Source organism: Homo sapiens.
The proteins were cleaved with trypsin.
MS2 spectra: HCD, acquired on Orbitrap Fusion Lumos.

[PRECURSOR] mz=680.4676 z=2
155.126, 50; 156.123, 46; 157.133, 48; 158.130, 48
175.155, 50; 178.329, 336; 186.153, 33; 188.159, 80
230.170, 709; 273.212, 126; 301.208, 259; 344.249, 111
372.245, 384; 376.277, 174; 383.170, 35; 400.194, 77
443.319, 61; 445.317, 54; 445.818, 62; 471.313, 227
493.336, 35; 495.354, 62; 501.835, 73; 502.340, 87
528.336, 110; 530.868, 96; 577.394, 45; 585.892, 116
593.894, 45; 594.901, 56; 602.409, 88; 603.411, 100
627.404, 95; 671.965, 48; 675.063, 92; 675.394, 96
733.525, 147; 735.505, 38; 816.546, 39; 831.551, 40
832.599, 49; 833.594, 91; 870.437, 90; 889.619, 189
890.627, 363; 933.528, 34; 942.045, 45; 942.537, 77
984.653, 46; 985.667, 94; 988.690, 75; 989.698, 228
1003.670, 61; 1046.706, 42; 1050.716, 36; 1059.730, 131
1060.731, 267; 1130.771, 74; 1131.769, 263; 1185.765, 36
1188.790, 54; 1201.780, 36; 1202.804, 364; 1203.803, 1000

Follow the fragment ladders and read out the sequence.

The precursor ion (m/z 680.4676, charge 2+) has a neutral mass of 1358.921 Da.

Start at 19.018 (water plus a proton) and follow the y series from the C-terminus:
y1 376.277: +357.259 = K(+229.16)
y2 733.525: +357.248 = K(+229.16)
y3 832.599: +99.074 = V
y4 889.619: +57.020 = G
y5 988.690: +99.071 = V
y6 1059.730: +71.040 = A
Delta mass, final y ion to intact peptide (MH+): 300.20 = A with the terminal +229.16

Series: b; read from: N-terminus; start: a proton (1.007):
b1 301.208: +300.201 = A with the terminal +229.16
b2 372.245: +71.037 = A
b3 471.313: +99.068 = V
b4 528.336: +57.023 = G
b5 627.404: +99.068 = V
b6 984.653: +357.249 = K(+229.16)
Last b ion to MH+ minus water: 357.26 = K(+229.16)

The sequence assigned to this spectrum is [+229.1629]-AAVGVK[+229.1629]K[+229.1629], and its computed mass is 1358.922 Da.

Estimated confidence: confident
Marked peaks: whole tag 230.170, b2 372.245, b1 301.208, b3 471.313, y4 889.619, y1 376.277, y2 733.525, y6 1059.730, a1 273.212, a2 344.249, b4 528.336, b5 627.404, y5 988.690, a3 443.319, y4++ 445.317, y3 832.599, b6 984.653